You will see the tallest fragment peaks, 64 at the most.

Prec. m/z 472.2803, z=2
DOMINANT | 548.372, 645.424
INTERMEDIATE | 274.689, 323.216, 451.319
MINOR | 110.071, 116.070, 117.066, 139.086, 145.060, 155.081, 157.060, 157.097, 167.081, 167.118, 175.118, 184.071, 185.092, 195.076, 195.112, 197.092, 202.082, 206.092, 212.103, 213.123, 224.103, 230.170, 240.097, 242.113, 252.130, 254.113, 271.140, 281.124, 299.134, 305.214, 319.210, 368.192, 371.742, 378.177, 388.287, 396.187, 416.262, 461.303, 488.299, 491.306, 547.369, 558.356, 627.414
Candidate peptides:
1) SGGPPPK[+304.2071], probability 0.95
Mods: a TMTpro tag on K7
Elemental formula: C36[13C]7H71N9[15N]2O12
Precursor error: +0.1 ppm
Intensity explained: 68%
Backbone bonds with an ion: 5 of 6
Observed mass: 942.546 Da
Order taken from the database: S1-G2
Matched peaks:
| m/z | ion |
|---|---|
| 117.066 | a2 |
| 145.060 | b2 |
| 155.081 | internal GP |
| 167.118 | internal PP-CO |
| 184.071 | b3-H2O |
| 195.112 | internal PP |
| 202.082 | b3 |
| 212.103 | internal GGP |
| 271.140 | a4 |
| 281.124 | b4-H2O |
| 299.134 | b4 |
| 305.214 | tag ion |
| 368.192 | a5 |
| 371.742 | y4²⁺ |
| 378.177 | b5-H2O |
| 396.187 | b5 |
| 451.319 | y1 |
| 548.372 | y2 |
| 627.414 | y3-H2O |
| 645.424 | y3 |

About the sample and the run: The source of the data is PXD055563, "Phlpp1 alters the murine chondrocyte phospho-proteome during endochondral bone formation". Origin (species): Mus musculus. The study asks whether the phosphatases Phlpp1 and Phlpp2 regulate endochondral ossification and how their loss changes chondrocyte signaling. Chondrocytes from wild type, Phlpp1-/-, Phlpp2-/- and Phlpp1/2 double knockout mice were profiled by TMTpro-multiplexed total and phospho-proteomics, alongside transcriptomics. Sample conditions: material: chondrocytes; extract: total protein (unenriched); fraction: 03. Peptides were generated by digestion with trypsin. Instrument = Orbitrap Fusion Lumos.